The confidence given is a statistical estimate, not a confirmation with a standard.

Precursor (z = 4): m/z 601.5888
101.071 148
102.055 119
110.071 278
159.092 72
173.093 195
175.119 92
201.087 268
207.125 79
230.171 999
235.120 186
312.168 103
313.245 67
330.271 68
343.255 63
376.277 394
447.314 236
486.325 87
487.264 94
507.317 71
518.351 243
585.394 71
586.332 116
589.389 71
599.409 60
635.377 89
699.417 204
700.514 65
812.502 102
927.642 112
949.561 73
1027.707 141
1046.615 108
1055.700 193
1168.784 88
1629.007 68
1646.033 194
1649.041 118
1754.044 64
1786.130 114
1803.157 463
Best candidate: AEVQK[TMT6plex]LQMEAPHIIVGTPGR 0.90
Mods: a TMT 6/10/11-plex tag on K5 | Calculated monoisotopic mass: 2402.3307 Da | Precursor error: -1.9 ppm | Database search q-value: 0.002 | Protein: Eukaryotic initiation factor 4A-I (EIF4A1, P60842) | Residues: 142-161 | Taxon: Homo sapiens | Measured neutral mass: 2402.326 Da
What each peak is:
ion	m/z
y_1 +R	175.119
y_5	487.264
y_6 +V	586.332
y_7 +I	699.417
y_8 +I	812.502
y_9 +H	949.561
y_10 +P	1046.615
b_2 +AE	201.087
y_3-NH3	312.168
a_2	173.093
internal VQK[TMT6plex]	585.394
internal QK[TMT6plex]L	599.409
imm(Q)	101.071
imm(E)	102.055
imm(H)	110.071
tag ion	230.171

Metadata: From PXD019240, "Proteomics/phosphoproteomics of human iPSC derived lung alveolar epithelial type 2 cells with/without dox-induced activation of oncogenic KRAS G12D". Material from Homo sapiens was analysed. Conditions of this sample: strain: iPSC line with NKX2-1 GFP and SFTPC tdTomato reporters; material: iPSC-derived alveolar epithelial type 2 cells; genotype: doxycycline-inducible KRAS G12D in AAVS1; extract: whole proteome; tmt mix: doxycycline vs vehicle. The digest was prepared with trypsin. Spectra from Q Exactive HF-X. Note that fragments of known charge are reported as if singly charged.